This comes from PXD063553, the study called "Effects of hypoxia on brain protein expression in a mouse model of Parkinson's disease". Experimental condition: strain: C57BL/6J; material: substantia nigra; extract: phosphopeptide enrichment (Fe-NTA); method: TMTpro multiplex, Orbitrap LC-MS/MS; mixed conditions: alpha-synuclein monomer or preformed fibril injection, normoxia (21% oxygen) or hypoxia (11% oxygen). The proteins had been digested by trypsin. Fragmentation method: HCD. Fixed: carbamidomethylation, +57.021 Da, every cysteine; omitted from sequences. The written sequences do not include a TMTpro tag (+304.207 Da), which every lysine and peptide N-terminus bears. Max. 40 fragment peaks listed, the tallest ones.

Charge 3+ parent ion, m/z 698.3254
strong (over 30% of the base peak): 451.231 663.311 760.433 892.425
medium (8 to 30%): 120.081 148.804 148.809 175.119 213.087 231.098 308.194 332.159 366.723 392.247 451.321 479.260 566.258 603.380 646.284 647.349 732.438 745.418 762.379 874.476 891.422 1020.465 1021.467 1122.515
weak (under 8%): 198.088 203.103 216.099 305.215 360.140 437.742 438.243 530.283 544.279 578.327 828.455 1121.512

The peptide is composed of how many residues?
It contains 14 residues.

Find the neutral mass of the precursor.
Neutral mass = 3 × (m/z − 1.00728) = 2091.954 Da.

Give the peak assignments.
175.119 y1 +R; 451.231 y3 +FE; 566.258 y4 +D; 663.311 y5 +P; 332.159 y5 2+; 762.379 y6 +V; 891.422 y7 +E; 1020.465 y8 +E; 1121.512 y9 +T; 392.247 b1 +S; 578.327 b2 +W; 646.284 y5-NH3; 647.349 b3-H3PO4; 760.433 b4-H3PO4; 874.476 b5-H3PO4; 198.088 internal NT-H2O; 203.103 internal TE-CO; 213.087 internal PD; 216.099 internal NT; 231.098 internal TE; 360.140 internal TEE; 120.081 F immonium; 305.215 whole tag; 892.425 y7 13C

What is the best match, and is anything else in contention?
SWS[+79.9663]LNTEEVPDFER
Reliability: 0.99
Other candidates: -